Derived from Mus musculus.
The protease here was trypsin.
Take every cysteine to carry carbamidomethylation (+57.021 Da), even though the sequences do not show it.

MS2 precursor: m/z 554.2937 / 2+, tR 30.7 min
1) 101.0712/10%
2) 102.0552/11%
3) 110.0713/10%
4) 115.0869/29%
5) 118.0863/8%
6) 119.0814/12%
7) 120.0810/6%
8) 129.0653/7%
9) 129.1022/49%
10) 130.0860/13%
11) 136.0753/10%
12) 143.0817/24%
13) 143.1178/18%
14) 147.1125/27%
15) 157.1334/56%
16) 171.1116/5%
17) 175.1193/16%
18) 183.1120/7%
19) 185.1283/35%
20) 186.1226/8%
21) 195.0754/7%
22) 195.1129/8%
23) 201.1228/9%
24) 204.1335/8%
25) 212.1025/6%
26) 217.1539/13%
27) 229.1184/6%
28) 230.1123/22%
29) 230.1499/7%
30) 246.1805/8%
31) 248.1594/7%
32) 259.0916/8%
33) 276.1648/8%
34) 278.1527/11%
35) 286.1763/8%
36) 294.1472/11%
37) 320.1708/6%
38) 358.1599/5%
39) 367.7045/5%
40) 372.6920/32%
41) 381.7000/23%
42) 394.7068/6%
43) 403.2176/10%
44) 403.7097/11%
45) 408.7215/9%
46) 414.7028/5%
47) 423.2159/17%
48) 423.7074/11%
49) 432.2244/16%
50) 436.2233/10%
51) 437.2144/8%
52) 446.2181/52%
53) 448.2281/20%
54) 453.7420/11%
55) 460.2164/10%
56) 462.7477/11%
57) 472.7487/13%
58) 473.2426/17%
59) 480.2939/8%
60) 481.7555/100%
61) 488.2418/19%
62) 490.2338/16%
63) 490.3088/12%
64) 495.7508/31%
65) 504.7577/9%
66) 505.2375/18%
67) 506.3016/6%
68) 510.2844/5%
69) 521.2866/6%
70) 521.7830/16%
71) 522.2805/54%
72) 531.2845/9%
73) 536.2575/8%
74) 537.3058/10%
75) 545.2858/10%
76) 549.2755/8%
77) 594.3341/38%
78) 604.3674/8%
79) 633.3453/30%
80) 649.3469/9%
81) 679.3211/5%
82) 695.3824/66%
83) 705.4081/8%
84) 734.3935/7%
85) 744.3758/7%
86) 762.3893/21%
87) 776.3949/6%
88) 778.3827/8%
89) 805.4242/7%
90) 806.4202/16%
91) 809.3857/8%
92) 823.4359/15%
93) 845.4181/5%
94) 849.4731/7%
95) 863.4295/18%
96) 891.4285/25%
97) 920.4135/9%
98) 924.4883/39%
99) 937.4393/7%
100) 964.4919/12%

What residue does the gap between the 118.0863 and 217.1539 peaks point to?
The match is valine (V): gap 99.0676, residue mass 99.0684.

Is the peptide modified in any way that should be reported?
No.

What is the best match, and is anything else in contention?
* RYQGKEEVV - confident

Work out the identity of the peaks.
[(118.0863, "y1"), (217.1539, "y2"), (394.7068, "y7(2+)"), (320.1708, "b2"), (448.2281, "b3"), (633.3453, "b5"), (762.3893, "b6"), (381.7000, "b6(2+)"), (891.4285, "b7"), (446.2181, "b7(2+)"), (495.7508, "b8(2+)"), (744.3758, "b6-H2O"), (372.6920, "b6-H2O(2+)"), (437.2144, "b7-H2O(2+)"), (734.3935, "a6"), (545.2858, "precursor-H2O(2+)"), (101.0712, "Q immonium"), (102.0552, "E immonium"), (136.0753, "Y immonium")]
Likely interfering peptide: ALTQTGGPHVK [z=2] - y1 147.1125, b2 185.1283, y2 246.1805, b3 286.1763, y4 480.2939, y6 594.3341, y7 695.3824, y8 823.4359, b9 863.4295, y9 924.4883